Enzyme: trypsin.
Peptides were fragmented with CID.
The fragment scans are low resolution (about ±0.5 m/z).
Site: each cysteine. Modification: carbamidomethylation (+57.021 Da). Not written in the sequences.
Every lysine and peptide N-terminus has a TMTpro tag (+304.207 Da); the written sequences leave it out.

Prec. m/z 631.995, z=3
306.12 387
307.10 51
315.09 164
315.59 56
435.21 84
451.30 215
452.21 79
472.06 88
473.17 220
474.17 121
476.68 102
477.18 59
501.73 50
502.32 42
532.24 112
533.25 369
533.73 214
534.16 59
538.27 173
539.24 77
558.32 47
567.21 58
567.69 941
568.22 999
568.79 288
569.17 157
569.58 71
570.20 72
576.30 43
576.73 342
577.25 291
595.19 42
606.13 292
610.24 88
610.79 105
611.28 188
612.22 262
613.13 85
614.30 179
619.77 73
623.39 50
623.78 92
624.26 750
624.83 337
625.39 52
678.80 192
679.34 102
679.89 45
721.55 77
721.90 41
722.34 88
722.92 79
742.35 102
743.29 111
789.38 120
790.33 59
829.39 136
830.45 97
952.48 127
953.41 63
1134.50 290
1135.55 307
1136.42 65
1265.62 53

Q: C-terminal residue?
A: Arginine, R.

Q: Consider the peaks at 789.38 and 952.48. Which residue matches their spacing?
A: A difference of 163.10 is observed; it matches tyrosine (Y), residue mass 163.06.

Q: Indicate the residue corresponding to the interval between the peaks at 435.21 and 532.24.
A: The spacing comes out at 97.03. That corresponds to proline (P), residue mass 97.05.

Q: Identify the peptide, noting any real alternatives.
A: FSSYYLSLPPEMR [99%]

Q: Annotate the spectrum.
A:
y2	306.12
y3	435.21
y4	532.24
y5^2+	315.09
y6	742.35
y7	829.39
y8^2+	472.06
y11^2+	678.80
y12^2+	722.34
b4	789.38
b5	952.48
b6^2+	533.25
b7^2+	576.73
b8	1265.62
y5-H2O	611.28
y5-NH3	612.22
b7-H2O	1134.50
b7-H2O^2+	567.69
b8-H2O^2+	624.26
y5-NH3 13C	613.13
b4 13C	790.33
b5 13C	953.41

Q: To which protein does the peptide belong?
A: Asparagine synthetase [glutamine-hydrolyzing] (ASNS, P08243), residues 425 to 437.

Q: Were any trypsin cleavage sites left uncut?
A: Missed cleavages: none.

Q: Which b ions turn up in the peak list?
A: b4, b5, b6, b7 and b8.

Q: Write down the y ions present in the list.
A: y2, y3, y4, y5, y6, y7, y8, y11 and y12.